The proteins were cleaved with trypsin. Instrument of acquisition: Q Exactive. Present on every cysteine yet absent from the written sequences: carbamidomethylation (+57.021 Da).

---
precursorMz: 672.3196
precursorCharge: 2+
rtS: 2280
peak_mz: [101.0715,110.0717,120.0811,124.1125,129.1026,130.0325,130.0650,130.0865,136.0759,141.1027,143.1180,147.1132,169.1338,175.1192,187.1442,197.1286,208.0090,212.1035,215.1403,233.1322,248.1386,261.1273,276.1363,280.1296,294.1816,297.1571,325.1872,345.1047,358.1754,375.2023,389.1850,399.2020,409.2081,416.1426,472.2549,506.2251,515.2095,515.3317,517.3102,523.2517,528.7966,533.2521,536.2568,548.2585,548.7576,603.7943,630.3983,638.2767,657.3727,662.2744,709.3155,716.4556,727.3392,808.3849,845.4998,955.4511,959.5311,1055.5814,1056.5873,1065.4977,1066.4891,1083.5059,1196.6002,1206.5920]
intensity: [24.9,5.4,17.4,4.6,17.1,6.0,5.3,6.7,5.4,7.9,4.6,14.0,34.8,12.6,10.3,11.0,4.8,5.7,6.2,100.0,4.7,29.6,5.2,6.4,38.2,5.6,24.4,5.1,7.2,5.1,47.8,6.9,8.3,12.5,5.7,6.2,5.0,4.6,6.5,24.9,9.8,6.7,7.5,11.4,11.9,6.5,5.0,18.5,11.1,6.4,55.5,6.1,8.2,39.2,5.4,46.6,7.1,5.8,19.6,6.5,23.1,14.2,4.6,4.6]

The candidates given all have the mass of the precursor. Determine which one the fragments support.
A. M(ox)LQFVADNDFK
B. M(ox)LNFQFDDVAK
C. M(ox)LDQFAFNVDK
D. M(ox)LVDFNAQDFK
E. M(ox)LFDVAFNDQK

Best fit: A

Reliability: high
Peak labels: 101.0715 imm(Q), 120.0811 imm(F), 129.1026 y1-18, 130.0865 y1-17, 147.1132 y1, 197.1286 b2-64, 233.1322 a2, 248.1386 internal QF-28, 261.1273 b2, 276.1363 internal QF, 294.1816 y2, 325.1872 b3-64, 345.1047 internal DND, 375.2023 internal QFV, 389.1850 b3, 409.2081 y3, 416.1426 internal ADND, 472.2549 b4-64, 506.2251 y4-17, 523.2517 y4, 533.2521 y9-18^2, 536.2568 b4, 638.2767 y5, 709.3155 y6, 808.3849 y7, 955.4511 y8, 1065.4977 y9-18, 1066.4891 y9-17, 1083.5059 y9, 1196.6002 y10